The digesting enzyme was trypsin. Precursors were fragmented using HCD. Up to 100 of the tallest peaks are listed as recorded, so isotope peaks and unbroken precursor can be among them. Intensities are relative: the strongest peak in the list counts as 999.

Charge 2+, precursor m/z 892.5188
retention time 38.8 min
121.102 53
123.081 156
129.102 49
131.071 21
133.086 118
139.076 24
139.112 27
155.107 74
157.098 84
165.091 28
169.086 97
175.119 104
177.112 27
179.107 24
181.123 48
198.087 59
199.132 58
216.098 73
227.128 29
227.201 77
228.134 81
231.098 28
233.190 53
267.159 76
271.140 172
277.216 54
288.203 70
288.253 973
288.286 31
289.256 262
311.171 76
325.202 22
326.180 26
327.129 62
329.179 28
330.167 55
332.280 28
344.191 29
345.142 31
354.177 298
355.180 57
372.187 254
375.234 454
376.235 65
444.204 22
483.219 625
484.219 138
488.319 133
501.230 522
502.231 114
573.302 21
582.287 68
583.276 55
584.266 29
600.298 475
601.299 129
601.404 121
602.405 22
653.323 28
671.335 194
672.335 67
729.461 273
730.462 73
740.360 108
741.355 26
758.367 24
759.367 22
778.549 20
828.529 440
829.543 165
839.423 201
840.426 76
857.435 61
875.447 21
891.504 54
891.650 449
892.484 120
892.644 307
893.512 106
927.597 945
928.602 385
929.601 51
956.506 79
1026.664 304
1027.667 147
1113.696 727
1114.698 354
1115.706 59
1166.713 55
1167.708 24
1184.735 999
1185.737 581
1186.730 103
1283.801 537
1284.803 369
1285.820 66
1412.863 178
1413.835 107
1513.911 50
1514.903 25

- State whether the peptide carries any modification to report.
  Reportable modification: yes; carbamylation on the N-terminus.

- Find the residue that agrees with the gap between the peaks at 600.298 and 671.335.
  Subtraction gives 71.037, which matches the residue mass of alanine (A) (71.037).

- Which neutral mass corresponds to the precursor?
  1783.023 Da, which is the difference m/z − 1.00728 multiplied by 2.

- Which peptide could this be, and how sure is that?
  (+43.01)-LNTEVASVVVQLLSIR
Estimated confidence: 99%
Lower-ranked matches: none

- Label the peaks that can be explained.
  129.10 → a_1
157.10 → b_1
175.12 → y_1
198.09 → internal NT-18
216.10 → internal NT
228.13 → internal VQ
231.10 → internal TE
271.14 → b_2
288.20 → y_2
327.13 → internal NTE-18
330.17 → internal TEV
344.19 → a_3
345.14 → internal NTE
354.18 → b_3-18
355.18 → b_3-18 isotope
372.19 → b_3
375.23 → y_3
376.24 → y_3 isotope
483.22 → b_4-18
484.22 → b_4-18 isotope
488.32 → y_4
501.23 → b_4
502.23 → b_4 isotope
582.29 → b_5-18
583.28 → b_5-17
600.30 → b_5
601.30 → b_5 isotope
601.40 → y_5
602.41 → y_5 isotope
653.32 → b_6-18
671.34 → b_6
672.34 → b_6 isotope
729.46 → y_6
730.46 → y_6 isotope
740.36 → b_7-18
758.37 → b_7
759.37 → b_7 isotope
828.53 → y_7
839.42 → b_8-18
840.43 → b_8-18 isotope
857.44 → b_8
927.60 → y_8
928.60 → y_8 isotope
929.60 → y_8 2nd isotope
956.51 → b_9
1026.66 → y_9
1027.67 → y_9 isotope
1113.70 → y_10
1114.70 → y_10 isotope
1115.71 → y_10 2nd isotope
1184.74 → y_11
1185.74 → y_11 isotope
1283.80 → y_12
1284.80 → y_12 isotope

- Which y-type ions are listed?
  y1, y2, y3, y4, y5, y6, y7, y8, y9, y10, y11 and y12.

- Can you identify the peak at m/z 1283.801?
  What appears at m/z 1283.801 is y_12, namely the last 12 residues (VASVVVQLLSIR), charge 1+.